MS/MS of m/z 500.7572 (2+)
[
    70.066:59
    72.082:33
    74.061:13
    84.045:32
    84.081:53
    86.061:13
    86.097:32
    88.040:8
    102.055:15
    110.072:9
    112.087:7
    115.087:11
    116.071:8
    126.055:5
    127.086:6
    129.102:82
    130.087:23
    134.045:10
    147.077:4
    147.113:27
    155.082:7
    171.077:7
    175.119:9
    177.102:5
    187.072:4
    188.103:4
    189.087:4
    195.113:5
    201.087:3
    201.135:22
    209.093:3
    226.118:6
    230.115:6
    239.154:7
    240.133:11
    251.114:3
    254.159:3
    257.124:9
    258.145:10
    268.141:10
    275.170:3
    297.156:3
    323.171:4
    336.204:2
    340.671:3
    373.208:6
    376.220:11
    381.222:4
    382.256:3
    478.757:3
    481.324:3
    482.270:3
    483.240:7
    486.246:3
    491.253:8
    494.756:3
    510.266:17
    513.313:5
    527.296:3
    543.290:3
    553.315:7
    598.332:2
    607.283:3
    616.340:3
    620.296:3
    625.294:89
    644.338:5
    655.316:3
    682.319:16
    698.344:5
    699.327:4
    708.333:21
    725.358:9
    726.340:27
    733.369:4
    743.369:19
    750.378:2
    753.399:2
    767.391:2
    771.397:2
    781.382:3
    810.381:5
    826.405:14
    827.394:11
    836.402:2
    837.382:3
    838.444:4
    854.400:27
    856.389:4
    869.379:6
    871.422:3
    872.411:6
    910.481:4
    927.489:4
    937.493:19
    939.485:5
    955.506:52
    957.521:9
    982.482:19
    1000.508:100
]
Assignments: immonium T at 74.06, a1 at 84.05, immonium K-NH3 at 84.08, immonium L/I at 86.10, immonium D at 88.04, immonium E at 102.06, immonium R-NH3 at 112.09, y1-H2O at 129.10, y1-NH3 at 130.09, y1 at 147.11, b2-NH3 at 251.11, y2-NH3 at 258.15, b2 at 268.14, y2 at 275.17, y3 at 376.22, b3 at 381.22, a4 at 482.27, y4 at 491.25, b4 at 510.27, b5-H2O at 607.28, y5 at 620.30, b5 at 625.29, a6 at 698.34, b6-H2O at 708.33, b6 at 726.34, y6 at 733.37, a7 at 826.41, b7-H2O at 836.40, b7-NH3 at 837.38, b7 at 854.40, p at 1000.51
Best match: [Gln->pyro-Glu]-QRIEDTQK
Certainty: almost certain
PTMs: cyclisation to pyroglutamate on the N-terminus; Calculated mass: 999.4985 Da; Error: +1.3 ppm; Matched intensity: 54%; Cleavages seen: 6 of 7; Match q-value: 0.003; Protein match: Dentin sialophosphoprotein (DSPP, Q9NZW4); Species: Homo sapiens; Precursor neutral mass: 999.500 Da; Order not shown by the fragments: Q1-R2

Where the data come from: Species: Homo sapiens. These are peptides measured without any protease digest. MS used: Q Exactive.